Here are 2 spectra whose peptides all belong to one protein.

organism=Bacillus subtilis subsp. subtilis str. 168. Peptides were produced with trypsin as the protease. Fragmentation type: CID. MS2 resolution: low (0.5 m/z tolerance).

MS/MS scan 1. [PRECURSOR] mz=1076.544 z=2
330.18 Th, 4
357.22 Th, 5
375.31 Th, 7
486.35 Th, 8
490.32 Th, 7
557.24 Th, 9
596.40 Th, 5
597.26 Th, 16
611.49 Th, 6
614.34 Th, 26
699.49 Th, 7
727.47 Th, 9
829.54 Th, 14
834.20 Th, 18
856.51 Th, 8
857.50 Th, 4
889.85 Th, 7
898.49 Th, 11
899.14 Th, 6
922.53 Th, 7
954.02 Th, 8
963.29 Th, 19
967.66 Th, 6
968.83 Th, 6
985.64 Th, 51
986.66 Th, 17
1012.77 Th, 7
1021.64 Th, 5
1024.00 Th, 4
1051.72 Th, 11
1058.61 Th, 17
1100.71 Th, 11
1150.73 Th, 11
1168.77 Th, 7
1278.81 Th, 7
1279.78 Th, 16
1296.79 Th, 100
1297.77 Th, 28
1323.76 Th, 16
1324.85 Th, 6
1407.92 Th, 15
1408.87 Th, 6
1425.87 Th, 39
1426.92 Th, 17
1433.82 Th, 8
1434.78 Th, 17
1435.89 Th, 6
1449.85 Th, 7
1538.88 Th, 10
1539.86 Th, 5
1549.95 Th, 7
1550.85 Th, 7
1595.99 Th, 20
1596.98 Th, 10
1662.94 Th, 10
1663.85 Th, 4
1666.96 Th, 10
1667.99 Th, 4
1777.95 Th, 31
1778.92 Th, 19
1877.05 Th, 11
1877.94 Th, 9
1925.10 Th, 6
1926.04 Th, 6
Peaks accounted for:
375.31,y(3)
490.32,y(4)
829.54,y(7)
985.64,y(8)
1100.71,y(9)
1296.79,y(11)
1425.87,y(12)
1538.88,y(13)
1595.99,y(14)
1666.96,y(15)
834.20,y(15) 2+
898.49,y(16) 2+
1925.10,y(17)
963.29,y(17) 2+
1012.77,y(18) 2+
486.35,b(4)
557.24,b(5)
614.34,b(6)
727.47,b(7)
856.51,b(8)
1323.76,b(12)
1549.95,b(14)
1662.94,b(15)
1777.95,b(16)
1877.05,b(17)
967.66,y(8)-H2O
1278.81,y(11)-H2O
1279.78,y(11)-NH3
596.40,b(6)-H2O
699.49,a(7)
857.50,b(8) isotope
986.66,y(8) isotope
1297.77,y(11) isotope
1324.85,b(12) isotope
1426.92,y(12) isotope
1539.86,y(13) isotope
1550.85,b(14) isotope
1596.98,y(14) isotope
1663.85,b(15) isotope
1667.99,y(15) isotope
1778.92,b(16) isotope
1877.94,b(17) isotope
1926.04,y(17) isotope
Rank 1: [Carbamidomethyl]-AVEEAGIEPVDRPEIDVEK 0.85

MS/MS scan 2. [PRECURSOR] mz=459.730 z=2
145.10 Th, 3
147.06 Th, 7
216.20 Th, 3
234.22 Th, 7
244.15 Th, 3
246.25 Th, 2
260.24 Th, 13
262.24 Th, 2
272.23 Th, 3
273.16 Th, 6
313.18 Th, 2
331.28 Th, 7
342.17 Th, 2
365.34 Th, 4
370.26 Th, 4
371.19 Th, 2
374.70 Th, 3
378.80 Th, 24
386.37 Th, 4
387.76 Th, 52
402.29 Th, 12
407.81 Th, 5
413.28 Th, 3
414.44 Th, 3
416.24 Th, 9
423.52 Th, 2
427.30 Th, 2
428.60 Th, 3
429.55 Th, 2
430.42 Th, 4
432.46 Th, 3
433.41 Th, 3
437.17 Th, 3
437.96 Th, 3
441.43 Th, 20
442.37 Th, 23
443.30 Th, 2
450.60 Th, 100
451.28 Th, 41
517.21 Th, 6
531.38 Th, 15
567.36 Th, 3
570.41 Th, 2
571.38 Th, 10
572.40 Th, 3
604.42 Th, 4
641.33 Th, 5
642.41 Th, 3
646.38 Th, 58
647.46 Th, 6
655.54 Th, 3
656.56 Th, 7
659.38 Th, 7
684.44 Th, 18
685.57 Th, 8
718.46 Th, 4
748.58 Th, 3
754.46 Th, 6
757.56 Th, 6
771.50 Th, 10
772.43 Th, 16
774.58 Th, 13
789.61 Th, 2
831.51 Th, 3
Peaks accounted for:
147.06,y(1)
260.24,y(2)
331.28,y(3)
402.29,y(4)
531.38,y(5)
646.38,y(6)
774.58,y(7)
387.76,y(7) 2+
831.51,y(8)
416.24,y(8) 2+
145.10,b(2)
273.16,b(3)
517.21,b(5)
659.38,b(7)
772.43,b(8)
378.80,y(7)-H2O 2+
370.26,b(4)-H2O
641.33,b(7)-H2O
754.46,b(8)-H2O
450.60,prec-H2O 2+
647.46,y(6) isotope
Rank 1: SGQDEAALK 0.99

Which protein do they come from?
Trigger factor (tig, P80698).

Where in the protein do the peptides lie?
AVEEAGIEPVDRPEIDVEK (79-97), SGQDEAALK (338-346).

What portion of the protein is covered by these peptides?
Sequence coverage is 7% (28 of 424 residues).